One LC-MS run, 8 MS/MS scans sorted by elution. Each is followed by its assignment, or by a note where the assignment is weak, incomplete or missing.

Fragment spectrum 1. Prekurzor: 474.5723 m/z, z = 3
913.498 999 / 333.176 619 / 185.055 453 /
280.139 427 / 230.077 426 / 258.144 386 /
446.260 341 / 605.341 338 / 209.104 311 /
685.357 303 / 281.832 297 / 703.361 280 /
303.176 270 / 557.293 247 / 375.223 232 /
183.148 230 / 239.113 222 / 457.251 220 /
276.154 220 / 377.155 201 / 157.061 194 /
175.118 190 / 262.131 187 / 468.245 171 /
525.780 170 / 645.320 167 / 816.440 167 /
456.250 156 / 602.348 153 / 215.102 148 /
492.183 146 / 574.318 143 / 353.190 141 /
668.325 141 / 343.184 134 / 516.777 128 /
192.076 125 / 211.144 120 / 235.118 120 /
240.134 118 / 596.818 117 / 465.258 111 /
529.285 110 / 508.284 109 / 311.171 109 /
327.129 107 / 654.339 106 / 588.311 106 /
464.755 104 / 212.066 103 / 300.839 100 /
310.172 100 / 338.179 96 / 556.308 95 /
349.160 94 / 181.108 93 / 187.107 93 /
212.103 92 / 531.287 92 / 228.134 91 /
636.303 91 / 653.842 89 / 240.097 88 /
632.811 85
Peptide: NN(deam)AAHPIEQIGEK
How sure: 0.55
Competing matches: N(deam)NAAHPIEQIGEK - 0.45
The peaks do not settle the modification site.
Fragment matches, assuming the first:
913.498 999 (y8) / 333.176 619 (y3) / 185.055 453 (?) /
280.139 427 (internal-AAH) / 230.077 426 (b2) / 258.144 386 (y2-H2O) /
446.260 341 (y4) / 605.341 338 (?) / 209.104 311 (internal-AH) /
685.357 303 (?) / 281.832 297 (?) / 703.361 280 (y6) /
303.176 270 (?) / 557.293 247 (y5-NH3) / 375.223 232 (?) /
183.148 230 (internal-PI-CO) / 239.113 222 (?) / 457.251 220 (y8²⁺) /
276.154 220 (y2) / 377.155 201 (?) / 157.061 194 (?) /
175.118 190 (?) / 262.131 187 (?) / 468.245 171 (internal-PIEQ) /
525.780 170 (y9²⁺) / 645.320 167 (?) / 816.440 167 (y7) /
456.250 156 (?) / 602.348 153 (?) / 215.102 148 (?) /
492.183 146 (b5-NH3) / 574.318 143 (y5) / 353.190 141 (?) /
668.325 141 (?) / 343.184 134 (?) / 516.777 128 (y9-H2O²⁺) /
192.076 125 (?) / 211.144 120 (internal-PI) / 235.118 120 (internal-HP) /
240.134 118 (?) / 596.818 117 (y11²⁺) / 465.258 111 (?) /
529.285 110 (?) / 508.284 109 (?) / 311.171 109 (?) /
327.129 107 (?) / 654.339 106 (?) / 588.311 106 (y11-NH3²⁺) /
464.755 104 (?) / 212.066 103 (b2-H2O) / 300.839 100 (?) /
310.172 100 (?) / 338.179 96 (?) / 556.308 95 (y5-H2O) /
349.160 94 (?) / 181.108 93 (internal-AH-CO) / 187.107 93 (?) /
212.103 92 (?) / 531.287 92 (?) / 228.134 91 (?) /
636.303 91 (?) / 653.842 89 (?) / 240.097 88 (?) /
632.811 85 (?)

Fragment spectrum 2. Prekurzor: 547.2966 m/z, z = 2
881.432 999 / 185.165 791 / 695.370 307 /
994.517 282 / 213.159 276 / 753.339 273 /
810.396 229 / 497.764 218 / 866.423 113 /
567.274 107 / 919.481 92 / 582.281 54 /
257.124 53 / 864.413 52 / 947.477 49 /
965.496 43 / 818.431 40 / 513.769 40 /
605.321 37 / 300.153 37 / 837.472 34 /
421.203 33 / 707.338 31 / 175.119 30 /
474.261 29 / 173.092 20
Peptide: VLADLAVNEK, carrying a sodium ion in place of a proton (+21.982 Da) at an undetermined site
How sure: 0.90
Fragment matches:
881.432 999 (y8) / 185.165 791 (a2) / 695.370 307 (?) /
994.517 282 (y9) / 213.159 276 (b2) / 753.339 273 (?) /
810.396 229 (y7) / 497.764 218 (y9²⁺) / 866.423 113 (?) /
567.274 107 (?) / 919.481 92 (a9) / 582.281 54 (?) /
257.124 53 (?) / 864.413 52 (y8-NH3) / 947.477 49 (b9) /
965.496 43 (?) / 818.431 40 (b8) / 513.769 40 (?) /
605.321 37 (b6) / 300.153 37 (?) / 837.472 34 (?) /
421.203 33 (b4) / 707.338 31 (?) / 175.119 30 (?) /
474.261 29 (?) / 173.092 20 (?)

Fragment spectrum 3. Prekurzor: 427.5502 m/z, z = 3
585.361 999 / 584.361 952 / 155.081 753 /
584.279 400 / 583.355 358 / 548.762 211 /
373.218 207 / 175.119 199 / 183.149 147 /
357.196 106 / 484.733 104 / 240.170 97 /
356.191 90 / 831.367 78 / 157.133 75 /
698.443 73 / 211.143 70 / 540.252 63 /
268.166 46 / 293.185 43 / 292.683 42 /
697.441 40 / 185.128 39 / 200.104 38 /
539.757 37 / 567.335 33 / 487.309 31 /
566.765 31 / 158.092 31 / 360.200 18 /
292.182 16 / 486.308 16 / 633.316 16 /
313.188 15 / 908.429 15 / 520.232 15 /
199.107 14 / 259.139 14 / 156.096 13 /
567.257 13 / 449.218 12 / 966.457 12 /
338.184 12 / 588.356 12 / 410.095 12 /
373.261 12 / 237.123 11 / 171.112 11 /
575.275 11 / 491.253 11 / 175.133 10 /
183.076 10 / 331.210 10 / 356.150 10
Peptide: IAQALELC(cam)GQR and a sodium ion in place of a proton (+21.982 Da), position not fixed by the fragments
How sure: 0.90
Fragment matches:
585.361 999 (?) / 584.361 952 (?) / 155.081 753 (?) /
584.279 400 (y10²⁺) / 583.355 358 (?) / 548.762 211 (y9²⁺) /
373.218 207 (?) / 175.119 199 (y1) / 183.149 147 (?) /
357.196 106 (?) / 484.733 104 (y8²⁺) / 240.170 97 (?) /
356.191 90 (?) / 831.367 78 (?) / 157.133 75 (a2) /
698.443 73 (?) / 211.143 70 (?) / 540.252 63 (y9-NH3²⁺) /
268.166 46 (?) / 293.185 43 (?) / 292.683 42 (?) /
697.441 40 (?) / 185.128 39 (b2) / 200.104 38 (?) /
539.757 37 (y9-H2O²⁺) / 567.335 33 (?) / 487.309 31 (?) /
566.765 31 (?) / 158.092 31 (y1-NH3) / 360.200 18 (y3) /
292.182 16 (?) / 486.308 16 (?) / 633.316 16 (y5) /
313.188 15 (b3) / 908.429 15 (?) / 520.232 15 (y4) /
199.107 14 (?) / 259.139 14 (?) / 156.096 13 (?) /
567.257 13 (?) / 449.218 12 (y7²⁺) / 966.457 12 (?) /
338.184 12 (?) / 588.356 12 (?) / 410.095 12 (?) /
373.261 12 (?) / 237.123 11 (?) / 171.112 11 (?) /
575.275 11 (y10-H2O²⁺) / 491.253 11 (?) / 175.133 10 (?) /
183.076 10 (?) / 331.210 10 (?) / 356.150 10 (?)

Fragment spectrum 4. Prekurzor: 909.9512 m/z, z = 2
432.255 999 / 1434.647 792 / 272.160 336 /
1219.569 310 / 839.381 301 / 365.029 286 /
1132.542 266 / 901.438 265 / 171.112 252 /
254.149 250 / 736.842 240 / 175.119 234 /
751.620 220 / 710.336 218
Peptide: GITINTSH(cam)VEYDSAVR
How sure: 0.70
Fragment matches:
432.255 999 (y4) / 1434.647 792 (y12) / 272.160 336 (b3) /
1219.569 310 (y10) / 839.381 301 (y7) / 365.029 286 (?) /
1132.542 266 (y9) / 901.438 265 (prec-NH3²⁺) / 171.112 252 (b2) /
254.149 250 (b3-H2O) / 736.842 240 (?) / 175.119 234 (y1) /
751.620 220 (?) / 710.336 218 (?)

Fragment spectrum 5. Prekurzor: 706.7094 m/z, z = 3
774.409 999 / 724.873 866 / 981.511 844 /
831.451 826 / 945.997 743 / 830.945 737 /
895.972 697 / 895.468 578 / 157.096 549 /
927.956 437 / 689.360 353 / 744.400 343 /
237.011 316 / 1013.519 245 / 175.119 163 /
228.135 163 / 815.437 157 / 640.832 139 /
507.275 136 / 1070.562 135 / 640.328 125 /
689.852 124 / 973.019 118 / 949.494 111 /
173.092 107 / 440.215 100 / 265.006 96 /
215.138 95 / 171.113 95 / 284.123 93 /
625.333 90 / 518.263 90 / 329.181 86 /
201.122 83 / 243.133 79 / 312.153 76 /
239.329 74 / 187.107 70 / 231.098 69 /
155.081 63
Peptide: unidentified

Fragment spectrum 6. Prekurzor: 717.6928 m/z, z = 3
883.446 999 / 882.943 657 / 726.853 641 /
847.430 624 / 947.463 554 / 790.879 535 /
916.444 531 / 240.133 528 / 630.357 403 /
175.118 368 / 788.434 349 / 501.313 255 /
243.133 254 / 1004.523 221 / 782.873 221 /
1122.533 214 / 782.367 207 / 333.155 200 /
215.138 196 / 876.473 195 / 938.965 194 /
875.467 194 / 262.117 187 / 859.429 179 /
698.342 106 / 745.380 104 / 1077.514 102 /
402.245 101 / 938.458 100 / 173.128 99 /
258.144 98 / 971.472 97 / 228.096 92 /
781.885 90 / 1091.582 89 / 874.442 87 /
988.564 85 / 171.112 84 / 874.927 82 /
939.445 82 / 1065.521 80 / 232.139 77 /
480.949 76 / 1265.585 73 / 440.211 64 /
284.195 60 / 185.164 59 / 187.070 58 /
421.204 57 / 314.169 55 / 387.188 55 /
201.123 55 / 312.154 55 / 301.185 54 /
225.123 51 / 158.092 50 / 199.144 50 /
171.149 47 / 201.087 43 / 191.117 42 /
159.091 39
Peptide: no confident match

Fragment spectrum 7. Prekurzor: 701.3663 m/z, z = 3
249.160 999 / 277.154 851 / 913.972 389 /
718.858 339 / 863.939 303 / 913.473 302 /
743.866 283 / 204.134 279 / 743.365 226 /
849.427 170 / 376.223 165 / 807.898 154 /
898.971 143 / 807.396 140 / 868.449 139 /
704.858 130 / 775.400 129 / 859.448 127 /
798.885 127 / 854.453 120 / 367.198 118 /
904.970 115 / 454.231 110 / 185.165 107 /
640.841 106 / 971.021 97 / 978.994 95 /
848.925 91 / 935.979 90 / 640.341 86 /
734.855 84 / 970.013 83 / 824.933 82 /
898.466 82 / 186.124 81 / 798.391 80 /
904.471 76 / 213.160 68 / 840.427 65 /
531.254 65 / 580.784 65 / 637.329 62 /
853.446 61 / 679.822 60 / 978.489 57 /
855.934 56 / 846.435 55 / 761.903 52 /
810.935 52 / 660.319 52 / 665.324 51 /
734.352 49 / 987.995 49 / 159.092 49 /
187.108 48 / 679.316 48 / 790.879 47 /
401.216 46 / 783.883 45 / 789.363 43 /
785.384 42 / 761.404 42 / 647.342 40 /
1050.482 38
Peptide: YLVLQGVSPAQLELVSYGK + a calcium ion in place of two protons (+37.947 Da) (site open)
How sure: 0.90
Fragment matches:
249.160 999 (a2) / 277.154 851 (b2) / 913.972 389 (y17²⁺ iso1) /
718.858 339 (?) / 863.939 303 (y16²⁺) / 913.473 302 (y17²⁺) /
743.866 283 (y14²⁺ iso1) / 204.134 279 (y2) / 743.365 226 (y14²⁺) /
849.427 170 (?) / 376.223 165 (b3) / 807.898 154 (y15²⁺ iso1) /
898.971 143 (?) / 807.396 140 (y15²⁺) / 868.449 139 (?) /
704.858 130 (?) / 775.400 129 (?) / 859.448 127 (?) /
798.885 127 (y15-NH3²⁺) / 854.453 120 (?) / 367.198 118 (y3) /
904.970 115 (y17-H2O²⁺ iso1) / 454.231 110 (y4) / 185.165 107 (internal-LV-CO) /
640.841 106 (?) / 971.021 97 (?) / 978.994 95 (?) /
848.925 91 (?) / 935.979 90 (?) / 640.341 86 (?) /
734.855 84 (y14-NH3²⁺) / 970.013 83 (y18²⁺) / 824.933 82 (?) /
898.466 82 (?) / 186.124 81 (y2-H2O) / 798.391 80 (y15-H2O²⁺) /
904.471 76 (y17-H2O²⁺) / 213.160 68 (internal-LV) / 840.427 65 (?) /
531.254 65 (?) / 580.784 65 (?) / 637.329 62 (?) /
853.446 61 (?) / 679.822 60 (?) / 978.489 57 (?) /
855.934 56 (?) / 846.435 55 (?) / 761.903 52 (?) /
810.935 52 (?) / 660.319 52 (?) / 665.324 51 (y12²⁺) /
734.352 49 (?) / 987.995 49 (?) / 159.092 49 (?) /
187.108 48 (y2-NH3) / 679.316 48 (?) / 790.879 47 (?) /
401.216 46 (?) / 783.883 45 (?) / 789.363 43 (?) /
785.384 42 (?) / 761.404 42 (?) / 647.342 40 (?) /
1050.482 38 (?)

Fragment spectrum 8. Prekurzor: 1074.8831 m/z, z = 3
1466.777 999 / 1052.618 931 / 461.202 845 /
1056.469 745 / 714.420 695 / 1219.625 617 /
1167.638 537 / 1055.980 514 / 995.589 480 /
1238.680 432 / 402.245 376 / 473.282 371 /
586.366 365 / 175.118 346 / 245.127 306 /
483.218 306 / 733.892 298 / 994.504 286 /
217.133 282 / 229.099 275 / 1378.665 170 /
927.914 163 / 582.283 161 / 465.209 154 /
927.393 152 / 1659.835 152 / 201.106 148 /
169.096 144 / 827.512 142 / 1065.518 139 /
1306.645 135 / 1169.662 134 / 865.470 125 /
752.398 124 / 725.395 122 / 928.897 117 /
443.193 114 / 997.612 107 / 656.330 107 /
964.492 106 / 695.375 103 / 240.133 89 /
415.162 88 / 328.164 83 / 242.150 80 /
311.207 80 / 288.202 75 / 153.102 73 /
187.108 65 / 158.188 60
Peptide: GLPAAGADVIELGMPFTDPMADGPAIQLANIR via the M+1 peak
How sure: 0.90
Fragment matches:
1466.777 999 (y14) / 1052.618 931 (y10) / 461.202 845 (internal-PFTD) /
1056.469 745 (?) / 714.420 695 (y6) / 1219.625 617 (?) /
1167.638 537 (y11) / 1055.980 514 (?) / 995.589 480 (y9) /
1238.680 432 (y12) / 402.245 376 (y3) / 473.282 371 (y4) /
586.366 365 (y5) / 175.118 346 (y1) / 245.127 306 (internal-PF) /
483.218 306 (internal-PAAGAD) / 733.892 298 (y14²⁺) / 994.504 286 (b11) /
217.133 282 (internal-PF-CO) / 229.099 275 (internal-MP) / 1378.665 170 (?) /
927.914 163 (?) / 582.283 161 (?) / 465.209 154 (?) /
927.393 152 (?) / 1659.835 152 (?) / 201.106 148 (internal-MP-CO) /
169.096 144 (internal-PA) / 827.512 142 (y7) / 1065.518 139 (?) /
1306.645 135 (?) / 1169.662 134 (?) / 865.470 125 (b10) /
752.398 124 (b9) / 725.395 122 (?) / 928.897 117 (?) /
443.193 114 (?) / 997.612 107 (?) / 656.330 107 (?) /
964.492 106 (?) / 695.375 103 (?) / 240.133 89 (internal-PAA) /
415.162 88 (internal-DPMA) / 328.164 83 (?) / 242.150 80 (internal-IQ) /
311.207 80 (?) / 288.202 75 (y2) / 153.102 73 (b2-H2O) /
187.108 65 (?) / 158.188 60 (?)

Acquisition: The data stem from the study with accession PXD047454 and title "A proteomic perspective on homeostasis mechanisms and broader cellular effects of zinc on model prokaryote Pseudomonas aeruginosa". Biological source: Pseudomonas aeruginosa PAO1. Cell pellets lysed in HEPES/SDS, benzonase, DTT/iodoacetamide, magnetic bead (SP3-like) clean-up, trypsin digestion; C18 nanoLC 240-min gradient on Q Exactive, DDA top10 and DIA 24 m/z windows. The protein sample was treated with trypsin for digestion. Acquired on Q Exactive.